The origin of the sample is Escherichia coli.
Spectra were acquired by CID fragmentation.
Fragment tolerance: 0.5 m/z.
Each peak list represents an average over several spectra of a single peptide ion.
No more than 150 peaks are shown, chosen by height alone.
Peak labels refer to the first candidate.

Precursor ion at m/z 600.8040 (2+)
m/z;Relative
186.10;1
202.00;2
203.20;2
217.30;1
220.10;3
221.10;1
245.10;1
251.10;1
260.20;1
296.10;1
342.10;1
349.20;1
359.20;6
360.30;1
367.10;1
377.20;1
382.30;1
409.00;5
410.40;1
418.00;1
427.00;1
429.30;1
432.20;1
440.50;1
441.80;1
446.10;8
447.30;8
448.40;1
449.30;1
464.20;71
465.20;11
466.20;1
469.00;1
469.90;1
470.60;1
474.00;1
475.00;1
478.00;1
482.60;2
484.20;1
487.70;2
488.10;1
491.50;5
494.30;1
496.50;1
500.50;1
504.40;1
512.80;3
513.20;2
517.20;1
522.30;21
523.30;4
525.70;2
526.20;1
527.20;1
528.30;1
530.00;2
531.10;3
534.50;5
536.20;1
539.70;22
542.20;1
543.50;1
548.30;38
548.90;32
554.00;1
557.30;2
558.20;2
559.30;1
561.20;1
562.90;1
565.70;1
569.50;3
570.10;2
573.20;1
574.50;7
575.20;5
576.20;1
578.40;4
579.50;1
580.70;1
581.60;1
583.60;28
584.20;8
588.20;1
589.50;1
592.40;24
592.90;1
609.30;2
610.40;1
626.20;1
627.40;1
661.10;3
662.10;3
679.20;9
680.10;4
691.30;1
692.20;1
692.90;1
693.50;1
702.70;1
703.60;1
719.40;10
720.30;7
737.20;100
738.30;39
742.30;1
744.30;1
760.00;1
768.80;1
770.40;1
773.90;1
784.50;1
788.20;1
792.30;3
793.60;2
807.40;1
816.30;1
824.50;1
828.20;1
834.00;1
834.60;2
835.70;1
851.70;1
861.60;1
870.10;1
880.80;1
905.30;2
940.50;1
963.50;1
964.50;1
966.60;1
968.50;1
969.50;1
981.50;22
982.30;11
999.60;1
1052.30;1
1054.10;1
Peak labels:
737.20 → b7+
464.20 → y4+
738.30 → b7+ iso1
548.30 → b10++
981.50 → b9+
522.30 → b5+
465.20 → y4+ iso1
719.40 → b7-H2O+
679.20 → y6+
446.10 → y4-H2O+
575.20 → y5-NH3+
523.30 → b5+ iso1
680.10 → y6+ iso1
220.10 → y2+
792.30 → y7+
202.00 → y2-H2O+
576.20 → y5-NH3+ iso1
First choice: TGHLLSQPFNS (0.99)
Molecular formula: C53H81N15O17; Explained intensity: 56%; Cleavages seen: 5 of 10; Protein: sn-glycerol-3-phosphate-binding periplasmic protein UgpB (ugpB, P0AG80); Location: 133-143; Stretches of unproven order: T1-L4, S6-Q7, P8-F9